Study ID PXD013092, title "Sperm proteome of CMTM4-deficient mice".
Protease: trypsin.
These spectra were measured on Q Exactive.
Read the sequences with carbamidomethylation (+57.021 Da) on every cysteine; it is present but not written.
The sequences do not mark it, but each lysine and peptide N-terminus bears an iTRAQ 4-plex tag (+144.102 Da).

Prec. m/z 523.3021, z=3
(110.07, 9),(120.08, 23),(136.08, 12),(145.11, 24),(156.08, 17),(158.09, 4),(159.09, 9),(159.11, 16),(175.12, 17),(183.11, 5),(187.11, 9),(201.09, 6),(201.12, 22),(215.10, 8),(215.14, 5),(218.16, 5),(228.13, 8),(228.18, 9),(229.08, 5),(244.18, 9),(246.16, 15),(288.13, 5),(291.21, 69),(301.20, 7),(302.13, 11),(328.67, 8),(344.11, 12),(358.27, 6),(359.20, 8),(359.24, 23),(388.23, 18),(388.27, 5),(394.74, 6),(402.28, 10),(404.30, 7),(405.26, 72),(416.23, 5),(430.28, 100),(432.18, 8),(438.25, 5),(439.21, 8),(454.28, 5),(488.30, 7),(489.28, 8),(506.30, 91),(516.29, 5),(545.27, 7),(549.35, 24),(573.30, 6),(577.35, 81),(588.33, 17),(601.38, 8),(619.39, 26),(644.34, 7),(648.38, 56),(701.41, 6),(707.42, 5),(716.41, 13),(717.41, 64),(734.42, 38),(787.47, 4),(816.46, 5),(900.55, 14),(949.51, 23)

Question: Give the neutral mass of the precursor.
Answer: By the relation M = (m/z − 1.00728) × 3, M is 1566.884 Da.

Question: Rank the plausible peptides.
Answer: TLAFASVDLTNK [firm, 99%]

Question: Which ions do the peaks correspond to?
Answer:
291.21  y1
405.26  y2
506.30  y3
619.39  y4
734.42  y5
246.16  b1
359.24  b2
430.28  b3
577.35  b4
648.38  b5
949.51  b8
388.23  y2-NH3
488.30  y3-H2O
489.28  y3-NH3
601.38  y4-H2O
301.20  y4-H2O 2+
716.41  y5-H2O
717.41  b6-H2O
218.16  a1
402.28  a3
549.35  a4
159.11  int. SV-CO
187.11  int. SV
215.10  int. VD
215.14  int. LT
302.13  int. SVD
120.08  imm. F
145.11  tag ion